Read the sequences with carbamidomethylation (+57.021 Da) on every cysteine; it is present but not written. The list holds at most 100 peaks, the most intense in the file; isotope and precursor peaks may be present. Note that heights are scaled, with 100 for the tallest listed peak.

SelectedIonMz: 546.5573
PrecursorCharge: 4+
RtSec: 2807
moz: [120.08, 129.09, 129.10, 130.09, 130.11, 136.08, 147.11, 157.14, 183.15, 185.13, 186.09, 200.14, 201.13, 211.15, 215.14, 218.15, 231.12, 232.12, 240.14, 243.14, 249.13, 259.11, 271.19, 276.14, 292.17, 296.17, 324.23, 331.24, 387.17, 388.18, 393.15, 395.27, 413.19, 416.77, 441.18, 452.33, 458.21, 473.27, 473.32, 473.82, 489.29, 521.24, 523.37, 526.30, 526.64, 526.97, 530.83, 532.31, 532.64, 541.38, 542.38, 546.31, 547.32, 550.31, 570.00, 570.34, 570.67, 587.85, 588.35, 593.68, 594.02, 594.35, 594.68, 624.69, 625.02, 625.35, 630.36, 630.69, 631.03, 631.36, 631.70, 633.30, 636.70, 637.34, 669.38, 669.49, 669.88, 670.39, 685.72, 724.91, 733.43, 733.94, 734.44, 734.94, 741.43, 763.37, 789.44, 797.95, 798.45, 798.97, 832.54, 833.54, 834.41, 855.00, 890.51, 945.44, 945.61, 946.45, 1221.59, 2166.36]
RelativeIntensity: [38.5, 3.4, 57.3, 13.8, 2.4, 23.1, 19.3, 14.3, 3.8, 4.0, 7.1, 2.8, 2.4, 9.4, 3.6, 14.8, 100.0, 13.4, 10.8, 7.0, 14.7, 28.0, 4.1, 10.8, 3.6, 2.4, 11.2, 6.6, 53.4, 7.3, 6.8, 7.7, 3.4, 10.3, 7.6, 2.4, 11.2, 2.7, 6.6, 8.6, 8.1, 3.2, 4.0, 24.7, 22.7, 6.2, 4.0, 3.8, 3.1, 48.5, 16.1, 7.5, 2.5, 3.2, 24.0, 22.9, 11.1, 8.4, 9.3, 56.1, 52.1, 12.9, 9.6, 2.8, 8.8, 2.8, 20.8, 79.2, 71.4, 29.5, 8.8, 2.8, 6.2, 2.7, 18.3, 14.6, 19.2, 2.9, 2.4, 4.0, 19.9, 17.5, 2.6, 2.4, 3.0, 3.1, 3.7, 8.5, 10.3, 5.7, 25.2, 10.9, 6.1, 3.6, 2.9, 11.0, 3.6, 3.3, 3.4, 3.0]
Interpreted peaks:
ion	m/z
y1 +K	147.11
y2 +A	218.15
y3 +L	331.24
y5 +PL	541.38
y5²⁺	271.19
y7 +YK	832.54
y7²⁺	416.77
y9²⁺ +DI	530.83
y10²⁺ +N	587.85
y12²⁺ +KY	733.43
y12³⁺	489.29
b2 +FQ	276.14
y1-H2O	129.10
y1-NH3	130.09
y2-H2O	200.14
y2-NH3	201.13
y12-NH3²⁺	724.91
b2-NH3	259.11
int PLL	324.23
int YND	393.15
int PLLA	395.27
int KYND	521.24
Imm-F	120.08
Imm-Y	136.08
y1-H2O 13C	130.11
y5 13C	542.38
y12²⁺ 13C	733.94
y12²⁺ 13C2	734.44
y12²⁺ 13C3	734.94
y7 13C	833.54
Top candidate: FQALEKKYNDIYKPLLAK as its M+1 isotope
Estimated confidence: 80%
Other candidates: FQALEKKYN[Deamidated]DIYKPLLAK - 10%
Source protein: Nucleosome assembly protein 1-like 5 (NAP1L5, Q96NT1)
Protein's organism: Homo sapiens
Neutral mass: 2182.200 Da (M+1 peak)

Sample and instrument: Species of origin: Homo sapiens. Ion dissociation was performed by HCD.